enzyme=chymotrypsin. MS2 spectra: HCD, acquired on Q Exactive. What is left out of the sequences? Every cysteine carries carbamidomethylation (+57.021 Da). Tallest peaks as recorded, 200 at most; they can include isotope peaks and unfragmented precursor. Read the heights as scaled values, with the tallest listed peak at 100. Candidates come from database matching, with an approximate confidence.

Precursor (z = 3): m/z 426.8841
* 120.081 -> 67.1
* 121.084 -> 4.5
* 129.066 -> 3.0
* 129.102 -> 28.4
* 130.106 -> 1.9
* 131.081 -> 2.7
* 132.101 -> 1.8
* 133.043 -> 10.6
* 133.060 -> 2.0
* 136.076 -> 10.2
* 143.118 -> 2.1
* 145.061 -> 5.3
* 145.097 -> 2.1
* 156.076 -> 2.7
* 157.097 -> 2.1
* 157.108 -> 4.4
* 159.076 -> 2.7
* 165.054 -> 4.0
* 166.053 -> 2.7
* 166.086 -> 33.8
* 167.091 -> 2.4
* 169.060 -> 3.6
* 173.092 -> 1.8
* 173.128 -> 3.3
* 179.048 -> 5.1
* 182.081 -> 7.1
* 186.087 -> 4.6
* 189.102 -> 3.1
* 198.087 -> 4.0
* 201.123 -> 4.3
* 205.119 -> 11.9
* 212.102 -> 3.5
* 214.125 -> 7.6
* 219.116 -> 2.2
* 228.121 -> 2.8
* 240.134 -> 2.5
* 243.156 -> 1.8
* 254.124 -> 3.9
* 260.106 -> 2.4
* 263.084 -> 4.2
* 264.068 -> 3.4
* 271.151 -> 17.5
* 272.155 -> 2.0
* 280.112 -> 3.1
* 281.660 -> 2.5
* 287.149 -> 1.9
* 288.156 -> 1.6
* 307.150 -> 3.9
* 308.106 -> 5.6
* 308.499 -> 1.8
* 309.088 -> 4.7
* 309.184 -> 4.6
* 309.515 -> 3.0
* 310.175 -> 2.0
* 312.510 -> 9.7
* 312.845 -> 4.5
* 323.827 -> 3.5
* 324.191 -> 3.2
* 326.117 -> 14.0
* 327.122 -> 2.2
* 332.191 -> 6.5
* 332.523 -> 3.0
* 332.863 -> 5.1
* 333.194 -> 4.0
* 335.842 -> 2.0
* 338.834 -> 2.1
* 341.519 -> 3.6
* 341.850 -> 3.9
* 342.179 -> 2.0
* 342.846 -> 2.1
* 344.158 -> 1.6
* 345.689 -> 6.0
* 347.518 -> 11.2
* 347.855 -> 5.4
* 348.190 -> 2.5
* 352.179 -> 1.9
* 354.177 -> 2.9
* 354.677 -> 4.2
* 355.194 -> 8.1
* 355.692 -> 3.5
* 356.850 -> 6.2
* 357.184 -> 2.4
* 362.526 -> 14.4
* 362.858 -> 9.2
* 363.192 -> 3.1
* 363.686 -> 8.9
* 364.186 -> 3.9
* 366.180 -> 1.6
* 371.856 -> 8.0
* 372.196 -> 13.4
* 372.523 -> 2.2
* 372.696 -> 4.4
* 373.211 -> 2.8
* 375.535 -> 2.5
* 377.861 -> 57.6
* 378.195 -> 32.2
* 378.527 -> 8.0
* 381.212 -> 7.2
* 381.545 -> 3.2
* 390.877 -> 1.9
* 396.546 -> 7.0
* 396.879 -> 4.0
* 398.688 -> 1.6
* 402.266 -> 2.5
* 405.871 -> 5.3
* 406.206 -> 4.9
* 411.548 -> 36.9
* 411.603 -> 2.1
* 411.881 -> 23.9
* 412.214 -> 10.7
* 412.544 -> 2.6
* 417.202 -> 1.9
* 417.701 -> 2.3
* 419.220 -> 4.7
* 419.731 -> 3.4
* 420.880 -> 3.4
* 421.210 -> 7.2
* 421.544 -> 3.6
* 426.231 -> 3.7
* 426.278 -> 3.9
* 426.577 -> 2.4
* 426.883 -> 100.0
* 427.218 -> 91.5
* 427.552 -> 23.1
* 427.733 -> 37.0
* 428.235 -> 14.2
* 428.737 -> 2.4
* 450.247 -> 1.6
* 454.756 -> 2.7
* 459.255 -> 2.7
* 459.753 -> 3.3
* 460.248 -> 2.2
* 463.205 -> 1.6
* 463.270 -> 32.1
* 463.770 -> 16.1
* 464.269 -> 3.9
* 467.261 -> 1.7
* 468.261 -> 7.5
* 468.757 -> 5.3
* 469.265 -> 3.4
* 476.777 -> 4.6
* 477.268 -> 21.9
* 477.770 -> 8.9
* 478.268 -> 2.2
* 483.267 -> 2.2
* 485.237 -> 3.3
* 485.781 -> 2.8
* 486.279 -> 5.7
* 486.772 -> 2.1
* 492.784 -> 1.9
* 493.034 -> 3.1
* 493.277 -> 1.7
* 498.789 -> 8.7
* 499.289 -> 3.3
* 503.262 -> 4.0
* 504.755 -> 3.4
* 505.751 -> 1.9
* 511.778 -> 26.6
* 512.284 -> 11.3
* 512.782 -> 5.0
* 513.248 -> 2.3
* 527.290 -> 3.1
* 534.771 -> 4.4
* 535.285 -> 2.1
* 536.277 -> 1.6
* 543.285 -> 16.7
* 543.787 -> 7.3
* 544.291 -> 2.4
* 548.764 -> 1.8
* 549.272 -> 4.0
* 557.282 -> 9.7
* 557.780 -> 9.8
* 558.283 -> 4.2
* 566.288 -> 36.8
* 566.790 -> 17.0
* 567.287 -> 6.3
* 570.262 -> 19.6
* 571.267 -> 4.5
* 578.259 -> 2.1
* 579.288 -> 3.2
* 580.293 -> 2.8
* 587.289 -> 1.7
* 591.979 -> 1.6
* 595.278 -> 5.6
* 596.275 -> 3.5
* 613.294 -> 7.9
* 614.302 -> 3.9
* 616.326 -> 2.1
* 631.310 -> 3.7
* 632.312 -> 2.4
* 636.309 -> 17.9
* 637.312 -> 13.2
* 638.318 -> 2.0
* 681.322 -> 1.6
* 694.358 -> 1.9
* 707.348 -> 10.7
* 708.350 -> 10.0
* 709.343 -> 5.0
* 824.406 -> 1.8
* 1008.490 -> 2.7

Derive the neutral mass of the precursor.
Take the m/z, subtract 1.00728, multiply what remains by 3, and you get 1277.630 Da.

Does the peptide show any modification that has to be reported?
Nope.

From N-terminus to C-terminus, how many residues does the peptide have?
The peptide is 10 residues long.

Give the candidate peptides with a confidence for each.
RNPSDRKVCF
Reliability: confident, 99%

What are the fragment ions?
  166.086 y1
  326.117 y2
  355.194 y5 2+
  824.406 y6
  1008.490 y8
  504.755 y8 2+
  271.151 b2
  228.121 b4 2+
  570.262 b5
  363.686 b6 2+
  477.268 b8 2+
  557.282 b9 2+
  308.106 y2-H2O
  254.124 b2-NH3
  219.116 b4-H2O 2+
  709.343 b6-NH3
  354.677 b6-H2O 2+
  419.220 b7-NH3 2+
  468.261 b8-H2O 2+
  548.764 b9-NH3 2+
  243.156 a2
  420.880 p-H2O 3+
  421.210 p-NH3 3+
  426.883 p 3+
  120.081 Imm-F
  133.043 Imm-C(cam)
  121.084 Imm-F M+1
  167.091 y1 M+1
  272.155 b2 M+1
  327.122 y2 M+1
  364.186 b6 2+ M+1
  421.544 p-NH3 3+ M+1
  427.218 p 3+ M+1
  427.552 p 3+ M+2
  477.770 b8 2+ M+1
  478.268 b8 2+ M+2
  557.780 b9 2+ M+1
  558.283 b9 2+ M+2
  571.267 b5 M+1

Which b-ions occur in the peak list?
b2, b4, b5, b6, b8 and b9.